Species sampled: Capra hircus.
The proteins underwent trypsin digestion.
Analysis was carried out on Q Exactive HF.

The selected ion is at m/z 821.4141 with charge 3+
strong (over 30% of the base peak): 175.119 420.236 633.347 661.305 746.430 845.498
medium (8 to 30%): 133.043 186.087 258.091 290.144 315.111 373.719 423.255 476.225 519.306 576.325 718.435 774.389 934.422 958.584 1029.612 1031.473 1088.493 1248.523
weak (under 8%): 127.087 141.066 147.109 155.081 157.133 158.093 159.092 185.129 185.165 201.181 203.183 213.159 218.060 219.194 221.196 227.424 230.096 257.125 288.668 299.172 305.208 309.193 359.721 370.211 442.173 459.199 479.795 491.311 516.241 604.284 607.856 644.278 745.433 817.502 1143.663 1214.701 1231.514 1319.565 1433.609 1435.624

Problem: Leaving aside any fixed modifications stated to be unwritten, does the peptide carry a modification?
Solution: Yes, this peptide carries an iTRAQ 8-plex tag on the N-terminus, carbamidomethylation on C11 and carbamidomethylation on C14.

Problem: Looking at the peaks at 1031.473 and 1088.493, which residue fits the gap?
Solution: A gap of 57.020 fits glycine (G), residue mass 57.021.

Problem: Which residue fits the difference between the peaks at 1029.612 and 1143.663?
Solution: The gap amounts to 114.051; the matching residue is asparagine (N) at residue mass 114.043.

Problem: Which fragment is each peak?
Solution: {"127.09": "GP-CO internal", "133.04": "imm C(cam)", "155.08": "GP internal", "157.13": "LA-CO internal", "158.09": "y1-NH3", "159.09": "imm W", "175.12": "y1", "185.13": "LA internal", "185.17": "IV-CO internal", "186.09": "AN internal", "213.16": "IV internal", "218.06": "C(+57.02)G internal", "230.10": "PC(+57.02)-CO internal", "257.13": "ANA internal", "258.09": "PC(+57.02) internal", "290.14": "y2", "299.17": "LAN internal", "315.11": "C(+57.02)GP internal", "420.24": "b1", "459.20": "y3-NH3", "476.23": "y3", "491.31": "a2", "516.24": "y8(2+)", "519.31": "b2", "576.33": "b3", "604.28": "y4", "633.35": "b4", "644.28": "y5-NH3", "661.31": "y5", "718.44": "a5", "746.43": "b5", "774.39": "y6", "817.50": "a6", "845.50": "b6", "934.42": "y7", "958.58": "b7", "1029.61": "b8", "1031.47": "y8", "1088.49": "y9", "1143.66": "b9", "1214.70": "b10", "1231.51": "y10-NH3", "1248.52": "y10", "1319.57": "y11", "1433.61": "y12"}

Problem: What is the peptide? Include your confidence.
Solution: (+304.21)-DVGGIVLANAC(+57.02)GPC(+57.02)IGQWDR, probability 99%

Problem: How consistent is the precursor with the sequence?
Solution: theoretical_mz=821.4122; error=+2.3 ppm.

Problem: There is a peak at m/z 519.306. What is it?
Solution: The m/z 519.306 peak is b2, meaning the first 2 residues (DV), charge 1+.

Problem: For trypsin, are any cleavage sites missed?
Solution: Missed sites: 0.